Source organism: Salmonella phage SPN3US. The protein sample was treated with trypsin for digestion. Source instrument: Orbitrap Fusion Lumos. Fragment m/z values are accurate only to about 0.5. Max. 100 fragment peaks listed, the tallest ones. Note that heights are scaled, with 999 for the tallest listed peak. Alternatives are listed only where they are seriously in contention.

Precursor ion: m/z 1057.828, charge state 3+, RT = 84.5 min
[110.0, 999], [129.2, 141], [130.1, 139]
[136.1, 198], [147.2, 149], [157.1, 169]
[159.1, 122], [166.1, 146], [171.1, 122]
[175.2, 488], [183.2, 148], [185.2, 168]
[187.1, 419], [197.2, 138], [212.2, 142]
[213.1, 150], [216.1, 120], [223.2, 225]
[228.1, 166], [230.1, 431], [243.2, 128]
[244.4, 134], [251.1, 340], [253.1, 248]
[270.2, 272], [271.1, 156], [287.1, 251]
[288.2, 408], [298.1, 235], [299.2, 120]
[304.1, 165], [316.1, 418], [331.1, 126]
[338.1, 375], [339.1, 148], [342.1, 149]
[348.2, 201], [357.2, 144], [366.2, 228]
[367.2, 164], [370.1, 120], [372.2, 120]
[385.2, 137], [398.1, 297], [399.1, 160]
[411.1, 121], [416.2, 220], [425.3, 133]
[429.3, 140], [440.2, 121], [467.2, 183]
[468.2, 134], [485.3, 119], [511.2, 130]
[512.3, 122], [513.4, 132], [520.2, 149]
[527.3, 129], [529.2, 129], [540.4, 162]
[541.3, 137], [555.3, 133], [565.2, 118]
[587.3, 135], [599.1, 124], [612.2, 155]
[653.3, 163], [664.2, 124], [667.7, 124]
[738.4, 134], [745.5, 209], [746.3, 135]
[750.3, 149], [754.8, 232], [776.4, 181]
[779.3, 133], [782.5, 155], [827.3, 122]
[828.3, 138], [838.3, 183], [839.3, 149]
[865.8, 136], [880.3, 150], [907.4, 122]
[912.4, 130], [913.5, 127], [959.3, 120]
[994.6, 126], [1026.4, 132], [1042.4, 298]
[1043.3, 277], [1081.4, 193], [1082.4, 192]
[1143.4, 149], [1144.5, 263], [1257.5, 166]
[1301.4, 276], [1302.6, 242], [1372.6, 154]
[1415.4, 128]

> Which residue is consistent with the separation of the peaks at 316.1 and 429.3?
The gap is 113.2, which matches leucine or isoleucine (L/I), residue mass 113.1.

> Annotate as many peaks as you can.
175.2 → y1 +R
304.1 → y2 +E
779.3 → y6
907.4 → y8 +GA
994.6 → y9 +S
1081.4 → y10 +S
1301.4 → y12 +GY
776.4 → y14++ +HI
316.1 → b2 +EW
429.3 → b3 +L
287.1 → y2-NH3
527.3 → y4-H2O
298.1 → b2-H2O
411.1 → b3-H2O
288.2 → a2
110.0 → imm(H)
136.1 → imm(Y)
159.1 → imm(W)
1302.6 → y12 isotope

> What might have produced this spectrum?
EWLHDSQMDLHDIHIGYSSGAFSLQER (confidence 99%)